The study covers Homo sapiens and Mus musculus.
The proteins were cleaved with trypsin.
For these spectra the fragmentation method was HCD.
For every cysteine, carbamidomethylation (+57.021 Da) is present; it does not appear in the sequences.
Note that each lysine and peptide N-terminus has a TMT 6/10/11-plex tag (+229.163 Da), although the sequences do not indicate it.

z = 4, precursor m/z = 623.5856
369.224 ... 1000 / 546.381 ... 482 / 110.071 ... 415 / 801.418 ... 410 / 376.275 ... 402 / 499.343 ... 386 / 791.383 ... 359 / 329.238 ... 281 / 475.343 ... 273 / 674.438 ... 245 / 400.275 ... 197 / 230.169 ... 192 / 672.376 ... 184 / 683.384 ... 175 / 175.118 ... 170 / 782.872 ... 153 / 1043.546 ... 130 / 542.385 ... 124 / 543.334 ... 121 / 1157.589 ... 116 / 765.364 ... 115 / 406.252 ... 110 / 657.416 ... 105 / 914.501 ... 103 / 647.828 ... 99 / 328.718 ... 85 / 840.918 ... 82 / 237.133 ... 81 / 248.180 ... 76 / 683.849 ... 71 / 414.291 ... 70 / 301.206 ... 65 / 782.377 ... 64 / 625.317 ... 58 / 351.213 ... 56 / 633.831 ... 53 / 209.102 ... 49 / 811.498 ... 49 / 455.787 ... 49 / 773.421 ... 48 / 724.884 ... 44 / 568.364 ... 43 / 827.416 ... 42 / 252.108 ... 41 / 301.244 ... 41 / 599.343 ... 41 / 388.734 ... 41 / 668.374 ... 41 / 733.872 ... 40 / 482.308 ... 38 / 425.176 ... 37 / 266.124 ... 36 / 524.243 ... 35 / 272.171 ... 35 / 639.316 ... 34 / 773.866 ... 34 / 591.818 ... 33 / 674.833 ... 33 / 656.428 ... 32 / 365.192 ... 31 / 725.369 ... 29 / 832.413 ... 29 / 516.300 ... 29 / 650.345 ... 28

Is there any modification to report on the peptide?
No modifications to list.

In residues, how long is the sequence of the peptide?
18 residues in total.

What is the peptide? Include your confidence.
- ALEEEIENHATDVHQAVK | firm, 99%

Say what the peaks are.
110.071 imm. H
209.102 HA internal
230.169 intact tag
237.133 VH internal
252.108 NH internal
266.124 HQ internal
301.206 b1
365.192 VHQ internal
376.275 y1
406.252 y5^2
414.291 b2
425.176 HATD internal
455.787 y6^2
475.343 y2
543.334 b3
546.381 y3
599.343 y9^2
639.316 b9-NH3^2
647.828 b9^2
656.428 y4-H2O
657.416 y4-NH3
672.376 b4
674.438 y4
674.833 b10-NH3^2
733.872 b11^2
773.421 a5
782.377 b12-H2O^2
782.872 b12-NH3^2
791.383 b12^2
801.418 b5
811.498 y5
840.918 b13^2
914.501 b6
1043.546 b7
1157.589 b8

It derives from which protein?
Microtubule-actin cross-linking factor 1, isoforms 6/7 (Macf1, Q69ZZ9, Mus musculus), residues 1311 to 1328.

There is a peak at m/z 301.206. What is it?
m/z 301.206 is b1: the first residue (A), charge 1+.